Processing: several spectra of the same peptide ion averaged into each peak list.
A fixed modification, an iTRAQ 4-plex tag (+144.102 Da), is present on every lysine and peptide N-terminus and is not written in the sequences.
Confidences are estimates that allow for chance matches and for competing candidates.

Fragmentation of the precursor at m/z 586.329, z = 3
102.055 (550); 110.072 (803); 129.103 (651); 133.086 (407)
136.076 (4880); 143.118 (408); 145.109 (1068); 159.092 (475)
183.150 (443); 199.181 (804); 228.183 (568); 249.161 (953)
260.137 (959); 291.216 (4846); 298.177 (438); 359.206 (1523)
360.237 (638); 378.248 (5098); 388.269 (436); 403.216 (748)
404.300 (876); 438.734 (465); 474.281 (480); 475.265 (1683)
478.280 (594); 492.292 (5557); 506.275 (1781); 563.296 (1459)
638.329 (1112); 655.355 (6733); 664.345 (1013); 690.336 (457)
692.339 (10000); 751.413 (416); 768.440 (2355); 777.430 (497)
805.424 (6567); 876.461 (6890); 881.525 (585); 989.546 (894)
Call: DVFGELALLYNSK
Estimated confidence: 99%
Chemical formula: C76[13C]6H129N17[15N]2O23; Monoisotopic mass: 1755.9651 Da; Residues the ladder does not order: none
What each peak is: 692.339 -> b5; 876.461 -> b7; 655.355 -> y4; 805.424 -> b6; 492.292 -> y3; 378.248 -> y2; 136.076 -> Imm-Y; 291.216 -> y1; 768.440 -> y5; 506.275 -> b3; 475.265 -> y3-NH3; 359.206 -> b2; 563.296 -> b4; 638.329 -> y4-NH3; 145.109 -> tag ion; 664.345 -> a5; 260.137 -> b1; 989.546 -> b8; 360.237 -> y2-H2O; 478.280 -> a3; 881.525 -> y6; 102.055 -> Imm-E; 777.430 -> a6; 474.281 -> y3-H2O; 751.413 -> y5-NH3

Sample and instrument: The sample was prepared from Plasmodium falciparum. Acquired with HCD fragmentation.